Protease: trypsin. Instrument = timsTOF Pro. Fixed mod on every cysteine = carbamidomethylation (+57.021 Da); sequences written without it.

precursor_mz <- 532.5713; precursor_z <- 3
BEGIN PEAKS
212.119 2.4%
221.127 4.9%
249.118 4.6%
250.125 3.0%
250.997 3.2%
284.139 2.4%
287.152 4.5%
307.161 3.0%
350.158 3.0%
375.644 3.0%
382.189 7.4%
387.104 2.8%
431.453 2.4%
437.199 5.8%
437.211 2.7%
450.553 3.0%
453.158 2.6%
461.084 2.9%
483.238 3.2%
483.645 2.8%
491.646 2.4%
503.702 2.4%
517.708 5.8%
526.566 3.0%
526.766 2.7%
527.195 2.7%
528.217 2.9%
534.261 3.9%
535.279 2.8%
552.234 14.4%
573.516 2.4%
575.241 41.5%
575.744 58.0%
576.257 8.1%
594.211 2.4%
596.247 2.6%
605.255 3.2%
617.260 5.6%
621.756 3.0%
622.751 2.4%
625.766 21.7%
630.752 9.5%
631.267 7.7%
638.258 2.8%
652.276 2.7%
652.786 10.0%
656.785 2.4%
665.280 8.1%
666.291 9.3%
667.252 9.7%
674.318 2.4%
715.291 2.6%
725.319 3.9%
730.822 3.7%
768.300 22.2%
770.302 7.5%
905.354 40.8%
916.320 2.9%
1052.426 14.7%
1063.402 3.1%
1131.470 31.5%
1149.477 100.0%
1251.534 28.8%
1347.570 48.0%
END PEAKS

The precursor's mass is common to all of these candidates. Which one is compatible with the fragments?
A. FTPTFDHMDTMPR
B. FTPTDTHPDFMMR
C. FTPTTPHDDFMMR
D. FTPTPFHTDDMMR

Select D (FTPTPFHTDDMMR).

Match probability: 99%
Peak assignments: {"y_3": 437.20, "y_5": 667.25, "y_6": 768.30, "y_7": 905.35, "y_8": 1052.43, "y_9": 1149.48, "y_9++": 575.24, "y_10++": 625.77, "y_11": 1347.57, "y_6-H2O++": 375.64, "y_8-H2O++": 517.71, "y_9-H2O": 1131.47, "y_10-NH3++": 617.26, "y_11-H2O++": 665.28, "a_2": 221.13, "p-H2O+++": 526.57, "PFH internal": 382.19, "y_9++ isotope": 575.74}